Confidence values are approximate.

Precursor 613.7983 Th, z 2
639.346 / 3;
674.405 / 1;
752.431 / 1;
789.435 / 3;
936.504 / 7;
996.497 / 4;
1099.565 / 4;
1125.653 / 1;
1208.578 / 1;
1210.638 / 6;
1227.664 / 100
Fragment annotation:
| m/z | ion |
|---|---|
| 639.346 | y4 |
| 752.431 | y5 |
| 996.497 | y7 |
Putative peptide: TEDELSK[hydroxyisobutyryl]YR (very low, 35%)
Precursor neutral mass: 1225.582 Da

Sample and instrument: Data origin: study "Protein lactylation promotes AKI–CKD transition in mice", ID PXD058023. This sample is of Mus musculus origin. Proteolytic enzyme: trypsin. The instrument was timsTOF Pro. Processing: isotope clusters collapsed and converted to charge 1; other peaks left as measured.